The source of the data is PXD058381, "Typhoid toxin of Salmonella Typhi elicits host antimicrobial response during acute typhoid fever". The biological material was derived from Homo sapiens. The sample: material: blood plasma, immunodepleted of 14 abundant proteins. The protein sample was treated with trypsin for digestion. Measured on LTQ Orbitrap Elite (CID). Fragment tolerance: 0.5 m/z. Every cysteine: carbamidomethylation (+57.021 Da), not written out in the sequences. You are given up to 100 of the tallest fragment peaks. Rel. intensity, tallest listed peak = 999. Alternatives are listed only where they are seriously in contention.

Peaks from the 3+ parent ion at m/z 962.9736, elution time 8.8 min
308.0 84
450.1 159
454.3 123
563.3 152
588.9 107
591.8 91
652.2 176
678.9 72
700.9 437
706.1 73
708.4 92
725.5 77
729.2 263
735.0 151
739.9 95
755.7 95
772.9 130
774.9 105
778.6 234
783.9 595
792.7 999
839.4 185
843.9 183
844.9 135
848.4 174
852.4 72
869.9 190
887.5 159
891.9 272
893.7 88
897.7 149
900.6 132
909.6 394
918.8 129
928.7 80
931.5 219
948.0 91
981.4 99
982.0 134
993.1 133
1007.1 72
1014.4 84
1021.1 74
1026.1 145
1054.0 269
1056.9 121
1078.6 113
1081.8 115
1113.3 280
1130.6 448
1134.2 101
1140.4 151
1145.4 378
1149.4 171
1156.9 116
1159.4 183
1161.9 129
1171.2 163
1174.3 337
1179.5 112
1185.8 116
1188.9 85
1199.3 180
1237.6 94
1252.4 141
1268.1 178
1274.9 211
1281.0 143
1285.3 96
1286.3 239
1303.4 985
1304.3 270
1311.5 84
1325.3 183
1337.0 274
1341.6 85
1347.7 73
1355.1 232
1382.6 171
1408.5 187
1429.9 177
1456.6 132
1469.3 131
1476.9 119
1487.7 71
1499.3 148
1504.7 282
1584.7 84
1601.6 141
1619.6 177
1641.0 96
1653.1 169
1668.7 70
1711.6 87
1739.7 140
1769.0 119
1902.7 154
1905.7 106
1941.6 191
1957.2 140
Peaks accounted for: 450.1 is b4, 454.3 is y3, 652.2 is b10++, 700.9 is y13++ or b11++, 772.9 is b13++, 783.9 is y15-H2O++, 792.7 is y15++, 928.7 is y17-H2O++, 1014.4 is b8, 1081.8 is y19++, 1145.4 is b20++, 1161.9 is y20++, 1174.3 is b9, 1188.9 is b21++, 1199.3 is y10, 1268.1 is y22++, 1274.9 is b23++, 1285.3 is b10-H2O, 1286.3 is y11, 1303.4 is b10, 1304.3 is b10 isotope, 1311.5 is y23++, 1355.1 is b24++, 1601.6 is b14, 1905.7 is b17
Shortlist:
1. HQSPDCCECEPSGGSGCCHSSGDCC - secure, 99%
Bonds covered: 17 of 24
From protein: Late cornified envelope protein 2A (LCE2A, Q5TA79)
Protein's organism: Homo sapiens